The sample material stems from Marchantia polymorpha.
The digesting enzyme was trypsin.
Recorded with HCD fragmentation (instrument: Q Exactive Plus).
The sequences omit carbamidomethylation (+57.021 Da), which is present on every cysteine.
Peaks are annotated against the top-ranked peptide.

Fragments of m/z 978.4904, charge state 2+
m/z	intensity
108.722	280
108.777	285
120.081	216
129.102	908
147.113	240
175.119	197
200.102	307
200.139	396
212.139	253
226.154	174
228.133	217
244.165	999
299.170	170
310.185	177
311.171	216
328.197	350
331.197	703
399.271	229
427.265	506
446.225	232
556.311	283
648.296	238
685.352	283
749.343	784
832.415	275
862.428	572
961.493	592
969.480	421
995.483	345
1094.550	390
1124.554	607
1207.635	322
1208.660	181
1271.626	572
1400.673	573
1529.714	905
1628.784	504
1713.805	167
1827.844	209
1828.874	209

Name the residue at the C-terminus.
Lysine (K).

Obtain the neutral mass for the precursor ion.
It comes to 1954.966 Da, via (m/z − 1.00728) × 2.

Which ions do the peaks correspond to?
244.165 [y2]; 129.102 [y1-H2O]; 1529.714 [y12]; 749.343 [y6]; 331.197 [y3]; 1124.554 [y9]; 961.493 [y8]; 1400.673 [y11]; 862.428 [y7]; 1271.626 [y10]; 427.265 [b4]; 1628.784 [y13]; 969.480 [p-H2O++]; 200.139 [b2]; 1094.550 [b9]; 328.197 [b3]; 995.483 [b8]; 1207.635 [b10]; 200.102 [AQ internal]; 556.311 [b5]; 685.352 [b6]; 832.415 [b7]; 147.113 [y1]; 648.296 [y5]; 446.225 [y4]; 399.271 [a4]; 228.133 [QV internal]; 311.171 [b3-NH3]; 120.081 [imm(F)]; 310.185 [b3-H2O]; 226.154 [y2-H2O]; 299.170 [AQV internal]

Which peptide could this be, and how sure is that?
KAQVEEFYVITW[Oxidation]DSPK
Posterior probability: 0.90